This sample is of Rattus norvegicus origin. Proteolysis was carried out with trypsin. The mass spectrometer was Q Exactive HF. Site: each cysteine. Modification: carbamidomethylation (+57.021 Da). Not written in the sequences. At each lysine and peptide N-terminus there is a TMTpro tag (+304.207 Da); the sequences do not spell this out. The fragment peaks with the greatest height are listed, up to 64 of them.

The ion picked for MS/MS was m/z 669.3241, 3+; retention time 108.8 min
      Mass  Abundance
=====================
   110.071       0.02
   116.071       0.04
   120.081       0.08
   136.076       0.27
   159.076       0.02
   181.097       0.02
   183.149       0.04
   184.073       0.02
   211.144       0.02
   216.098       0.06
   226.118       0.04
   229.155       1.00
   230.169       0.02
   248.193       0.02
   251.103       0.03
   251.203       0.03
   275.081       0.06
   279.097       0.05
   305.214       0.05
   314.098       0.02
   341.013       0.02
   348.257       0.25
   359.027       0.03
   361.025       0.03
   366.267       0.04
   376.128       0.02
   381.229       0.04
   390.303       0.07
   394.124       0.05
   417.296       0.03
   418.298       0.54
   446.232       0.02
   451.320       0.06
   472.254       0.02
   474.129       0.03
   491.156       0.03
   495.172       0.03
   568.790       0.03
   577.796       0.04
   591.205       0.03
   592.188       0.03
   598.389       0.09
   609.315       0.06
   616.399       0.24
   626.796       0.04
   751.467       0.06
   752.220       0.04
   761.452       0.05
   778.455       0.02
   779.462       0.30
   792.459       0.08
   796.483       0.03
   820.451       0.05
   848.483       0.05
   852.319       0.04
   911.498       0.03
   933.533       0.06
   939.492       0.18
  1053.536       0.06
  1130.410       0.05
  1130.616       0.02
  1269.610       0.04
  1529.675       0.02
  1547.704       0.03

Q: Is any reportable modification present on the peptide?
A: No, none to report.

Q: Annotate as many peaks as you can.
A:
  229.155 y2
  418.298 b1
  779.462 b4
  136.076 imm(Y)
  616.399 b3
  939.492 b5
  598.389 b3-H2O
  390.303 a1
  751.467 a4
  1053.536 b6
  216.098 internal NT
  275.081 internal CN
  761.452 b4-H2O
  394.124 internal DYD
  305.214 whole tag
  279.097 internal DY
  1269.610 b8
  911.498 a5
  1547.704 b10
  491.156 internal CNTD
  251.103 internal DY-CO
  495.172 internal TDYD
  211.144 y2-H2O
  376.128 internal CNT

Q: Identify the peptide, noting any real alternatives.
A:
  LPTYCNTDYDMVPL (99%)